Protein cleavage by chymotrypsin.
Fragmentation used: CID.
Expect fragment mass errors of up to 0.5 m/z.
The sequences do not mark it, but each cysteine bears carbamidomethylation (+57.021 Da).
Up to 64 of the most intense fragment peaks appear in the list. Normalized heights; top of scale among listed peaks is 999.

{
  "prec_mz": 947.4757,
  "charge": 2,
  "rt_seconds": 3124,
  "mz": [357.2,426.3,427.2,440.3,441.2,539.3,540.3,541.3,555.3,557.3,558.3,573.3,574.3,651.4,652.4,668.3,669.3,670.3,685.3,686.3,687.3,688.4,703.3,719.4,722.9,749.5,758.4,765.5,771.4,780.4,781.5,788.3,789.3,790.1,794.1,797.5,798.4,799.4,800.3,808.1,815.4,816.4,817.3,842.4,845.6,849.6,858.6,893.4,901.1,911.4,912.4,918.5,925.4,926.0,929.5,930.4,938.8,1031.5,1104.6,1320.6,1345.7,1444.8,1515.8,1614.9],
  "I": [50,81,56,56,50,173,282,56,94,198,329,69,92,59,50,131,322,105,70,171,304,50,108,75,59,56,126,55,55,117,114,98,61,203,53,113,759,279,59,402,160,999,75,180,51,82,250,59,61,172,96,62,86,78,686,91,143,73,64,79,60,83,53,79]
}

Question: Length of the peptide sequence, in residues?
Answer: Length: 18 residues.

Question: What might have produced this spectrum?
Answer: CKATLSEKLGGAEVAVTC, probability 98%

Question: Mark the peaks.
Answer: b5-NH3+ at 557.3; b11++ at 573.3; b5+ at 574.3; b14++ at 722.9; y7+ at 749.5; b15++ at 758.4; y8-H2O+ at 788.3; y8-H2O+ 13C at 789.3; b7+ at 790.1; b16++ at 808.1; b17++ or y17-H2O++ at 858.6; b8+ at 918.5; prec-H2O++ at 938.8; b9+ at 1031.5; y11+ at 1104.6; y13+ at 1320.6; b13+ at 1345.7; b14+ at 1444.8; b15+ at 1515.8; b16+ at 1614.9

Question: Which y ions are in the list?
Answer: y7, y11 and y13.